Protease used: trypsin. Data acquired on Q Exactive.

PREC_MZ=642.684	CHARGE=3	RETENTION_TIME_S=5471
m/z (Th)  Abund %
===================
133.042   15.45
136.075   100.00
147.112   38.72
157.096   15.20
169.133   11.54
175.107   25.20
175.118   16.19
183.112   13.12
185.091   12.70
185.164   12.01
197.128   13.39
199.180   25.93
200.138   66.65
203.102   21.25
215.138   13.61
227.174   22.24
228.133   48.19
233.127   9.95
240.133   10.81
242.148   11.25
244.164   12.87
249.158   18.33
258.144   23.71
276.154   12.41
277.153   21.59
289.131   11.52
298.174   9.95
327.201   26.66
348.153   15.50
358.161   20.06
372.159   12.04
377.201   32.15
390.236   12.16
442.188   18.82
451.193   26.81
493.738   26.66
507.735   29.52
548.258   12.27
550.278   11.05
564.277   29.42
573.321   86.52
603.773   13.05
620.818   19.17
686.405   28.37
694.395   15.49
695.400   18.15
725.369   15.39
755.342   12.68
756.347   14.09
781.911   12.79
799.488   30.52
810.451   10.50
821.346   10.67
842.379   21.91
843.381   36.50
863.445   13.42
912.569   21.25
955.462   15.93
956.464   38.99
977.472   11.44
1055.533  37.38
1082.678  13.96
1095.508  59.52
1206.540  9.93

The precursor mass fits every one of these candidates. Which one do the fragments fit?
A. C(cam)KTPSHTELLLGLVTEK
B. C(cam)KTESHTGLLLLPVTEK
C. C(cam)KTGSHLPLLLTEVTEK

Select B (C(cam)KTESHTGLLLLPVTEK).

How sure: very strong
Ion assignments: y(1) = 147.112, y(2) = 276.154, y(3) = 377.201, y(5) = 573.321, y(6) = 686.405, y(7) = 799.488, y(8) = 912.569, y(10) = 1082.678, b(2) = 289.131, b(6)²⁺ = 372.159, b(8)²⁺ = 451.193, b(9)²⁺ = 507.735, b(10)²⁺ = 564.277, b(11)²⁺ = 620.818, y(2)-H2O = 258.144, y(13)-H2O²⁺ = 695.400, y(15)-H2O²⁺ = 810.451, b(8)-H2O²⁺ = 442.188, a(1) = 133.042, internal PVT = 298.174